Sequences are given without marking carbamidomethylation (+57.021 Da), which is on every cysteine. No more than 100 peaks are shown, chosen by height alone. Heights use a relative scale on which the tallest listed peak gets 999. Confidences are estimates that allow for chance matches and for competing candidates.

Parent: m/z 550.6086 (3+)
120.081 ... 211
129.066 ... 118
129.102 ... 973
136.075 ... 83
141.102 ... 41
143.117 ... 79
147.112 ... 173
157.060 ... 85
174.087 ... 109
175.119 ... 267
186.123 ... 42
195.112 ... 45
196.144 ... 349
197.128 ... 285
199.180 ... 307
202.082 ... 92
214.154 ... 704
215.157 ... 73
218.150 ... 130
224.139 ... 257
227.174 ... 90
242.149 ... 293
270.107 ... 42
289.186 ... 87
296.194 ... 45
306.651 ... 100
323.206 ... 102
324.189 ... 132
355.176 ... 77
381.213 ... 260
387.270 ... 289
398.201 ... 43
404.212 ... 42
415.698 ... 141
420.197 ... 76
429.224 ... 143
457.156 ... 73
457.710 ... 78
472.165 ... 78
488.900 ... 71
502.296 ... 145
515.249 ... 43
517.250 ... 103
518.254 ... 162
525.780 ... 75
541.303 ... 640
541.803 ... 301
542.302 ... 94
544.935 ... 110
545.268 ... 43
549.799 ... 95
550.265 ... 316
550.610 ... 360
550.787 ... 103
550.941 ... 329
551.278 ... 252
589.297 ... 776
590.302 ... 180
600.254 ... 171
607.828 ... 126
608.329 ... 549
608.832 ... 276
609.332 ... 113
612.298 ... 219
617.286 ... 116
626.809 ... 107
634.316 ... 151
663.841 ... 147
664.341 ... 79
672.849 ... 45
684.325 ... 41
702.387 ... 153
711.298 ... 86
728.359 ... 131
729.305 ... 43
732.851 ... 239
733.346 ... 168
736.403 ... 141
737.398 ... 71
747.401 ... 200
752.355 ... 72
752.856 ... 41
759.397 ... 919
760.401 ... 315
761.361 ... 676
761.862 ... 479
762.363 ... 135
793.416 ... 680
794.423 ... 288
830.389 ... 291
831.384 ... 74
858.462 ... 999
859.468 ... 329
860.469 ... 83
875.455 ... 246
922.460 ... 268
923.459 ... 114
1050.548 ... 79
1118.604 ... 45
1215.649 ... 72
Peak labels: 175.119 -> y1+ +R, 387.270 -> y3+ +LV, 502.296 -> y4+ +D, 736.403 -> y6+ +FS, 793.416 -> y7+ +G, 922.460 -> y8+ +E, 1050.548 -> y9+ +K, 525.780 -> y9++, 626.809 -> y11++ +SD, 684.325 -> y12++ +D, 732.851 -> y13++ +P, 488.900 -> y13+++, 761.361 -> y14++ +G, 186.123 -> b2+ +KG, 398.201 -> b4+ +PD, 600.254 -> b6+ +SD, 728.359 -> b7+ +K, 457.710 -> b9++ +EG, 752.355 -> y14-H2O++, 420.197 -> b8-H2O++, 544.935 -> precursor-NH3+++, 550.610 -> precursor+++, 270.107 -> int GPD, 120.081 -> immonium F, 545.268 -> precursor-NH3+++ isotope, 550.941 -> precursor+++ isotope, 551.278 -> precursor+++ 2nd isotope, 733.346 -> y13++ isotope, 752.856 -> y14-H2O++ isotope, 761.862 -> y14++ isotope, 762.363 -> y14++ 2nd isotope, 794.423 -> y7+ isotope, 923.459 -> y8+ isotope
Ranking: {"KGPDSDKEGFSDLVR": "99%"}
Modifications: none
Molecular formula: C70H112N20O26
Calculated monoisotopic mass: 1648.8057 Da
Cleavages seen: 11 of 14
Organism: Nasonia vitripennis
Measured neutral mass: 1648.804 Da
Order not fixed by the main ion series: S5-D6, F10-S11, L13-V14

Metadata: The sample was taken from Nasonia vitripennis. The enzyme used for digestion was trypsin. Tandem mass spectra were obtained on Q Exactive HF.